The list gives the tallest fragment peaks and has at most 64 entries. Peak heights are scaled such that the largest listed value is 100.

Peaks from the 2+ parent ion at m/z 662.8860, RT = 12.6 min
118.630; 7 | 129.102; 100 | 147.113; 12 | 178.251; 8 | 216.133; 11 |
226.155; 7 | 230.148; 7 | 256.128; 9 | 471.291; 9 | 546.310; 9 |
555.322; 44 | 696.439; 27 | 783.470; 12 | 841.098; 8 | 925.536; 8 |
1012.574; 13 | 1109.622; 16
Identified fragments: 129.102 = y1-H2O, 555.322 = y12^2, 696.439 = y7, 1109.622 = y12, 1012.574 = y11, 147.113 = y1, 783.470 = y8, 216.133 = b2, 546.310 = y12-H2O^2, 256.128 = internal PSA, 471.291 = y5, 925.536 = y10, 226.155 = internal KP
Proposed sequence: SKPSAASPKPGGLK (99%)
Mods: none
Formula: C58H101N17O18
Calculated mass: 1323.7510 Da
Explained intensity: 90%
Protein match: Microtubule associated protein 1B (MAP1B, A0ABI7Y8G7)
Measured neutral mass: 1323.757 Da

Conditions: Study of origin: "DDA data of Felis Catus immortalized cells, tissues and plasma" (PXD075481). The sample under study is from Felis catus. Tissue homogenized in 8 M urea, reduced (TCEP), alkylated (iodoacetamide), trypsin digested, C18 cleaned; nanoLC DDA on Q Exactive HF, mostly 4 h gradients, three replicate runs per tissue. The sample: material: brain tissue; health: healthy. Enzyme: trypsin. Recorded with HCD fragmentation (instrument: Q Exactive HF).